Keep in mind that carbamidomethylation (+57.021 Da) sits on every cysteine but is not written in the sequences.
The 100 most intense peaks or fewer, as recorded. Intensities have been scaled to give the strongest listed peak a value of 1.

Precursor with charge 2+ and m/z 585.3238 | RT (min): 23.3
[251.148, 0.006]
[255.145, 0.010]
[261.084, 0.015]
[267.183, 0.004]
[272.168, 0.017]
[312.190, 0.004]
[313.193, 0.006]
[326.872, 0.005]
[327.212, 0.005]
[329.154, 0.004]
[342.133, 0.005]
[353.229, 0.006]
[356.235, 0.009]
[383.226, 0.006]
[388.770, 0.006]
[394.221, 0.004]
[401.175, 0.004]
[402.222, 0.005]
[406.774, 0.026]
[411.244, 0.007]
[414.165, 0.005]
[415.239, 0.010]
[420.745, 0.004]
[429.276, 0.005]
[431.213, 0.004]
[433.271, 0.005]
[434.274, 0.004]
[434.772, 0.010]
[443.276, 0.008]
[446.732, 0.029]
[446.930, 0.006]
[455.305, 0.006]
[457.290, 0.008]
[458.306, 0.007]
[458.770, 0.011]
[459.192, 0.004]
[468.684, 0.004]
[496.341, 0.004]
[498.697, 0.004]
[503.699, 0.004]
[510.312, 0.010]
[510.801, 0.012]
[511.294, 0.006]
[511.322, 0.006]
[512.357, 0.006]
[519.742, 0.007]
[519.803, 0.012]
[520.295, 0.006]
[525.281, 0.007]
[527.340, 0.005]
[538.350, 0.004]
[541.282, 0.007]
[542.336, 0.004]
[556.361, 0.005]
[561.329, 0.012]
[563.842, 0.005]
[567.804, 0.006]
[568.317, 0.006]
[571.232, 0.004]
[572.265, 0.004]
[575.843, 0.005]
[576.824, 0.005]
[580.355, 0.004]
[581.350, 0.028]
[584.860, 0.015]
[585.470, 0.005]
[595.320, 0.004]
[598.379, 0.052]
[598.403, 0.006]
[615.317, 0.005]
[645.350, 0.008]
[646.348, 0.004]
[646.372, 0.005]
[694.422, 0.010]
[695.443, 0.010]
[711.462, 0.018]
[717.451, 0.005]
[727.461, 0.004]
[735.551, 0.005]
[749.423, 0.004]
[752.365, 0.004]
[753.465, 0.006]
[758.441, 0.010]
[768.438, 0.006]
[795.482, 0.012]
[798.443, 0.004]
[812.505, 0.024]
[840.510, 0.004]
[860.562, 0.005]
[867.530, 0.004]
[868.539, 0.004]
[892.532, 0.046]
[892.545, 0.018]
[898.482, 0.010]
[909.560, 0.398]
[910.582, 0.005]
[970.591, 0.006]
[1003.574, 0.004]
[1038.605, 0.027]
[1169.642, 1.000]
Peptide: MEPTIAVRPR
Conf.: high, 99%
Other candidates: none found
Formula: C50H88N16O14S
Bonds covered: 7 of 9
Protein match: HesB protein family (CCNA_01934, A0A0H3C942)
Peptide ends: one end was not made by the enzyme
Order not shown by the fragments: V7-R8, P9-R10
Marked peaks:
m/z 272.168: y2
m/z 527.340: y4
m/z 598.379: y5
m/z 711.462: y6
m/z 356.235: y6(2+)
m/z 812.505: y7
m/z 909.560: y8
m/z 1038.605: y9
m/z 519.803: y9(2+)
m/z 459.192: b4
m/z 572.265: b5
m/z 898.482: b8
m/z 255.145: y2-NH3
m/z 411.244: y3-NH3
m/z 510.312: y4-NH3
m/z 581.350: y5-NH3
m/z 694.422: y6-NH3
m/z 795.482: y7-NH3
m/z 892.532: y8-NH3
m/z 510.801: y9-H2O(2+)
m/z 511.294: y9-NH3(2+)
m/z 1169.642: p
m/z 312.190: PTI internal
m/z 327.212: AVR internal
m/z 353.229: VRP internal
m/z 383.226: PTIA internal

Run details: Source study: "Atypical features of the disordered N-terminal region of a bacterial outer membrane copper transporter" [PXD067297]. Species: Caulobacter vibrioides NA1000. The sample: strain: NA1000; medium: PYE. The peptides result from digestion with trypsin. The measurements were made on timsTOF Pro.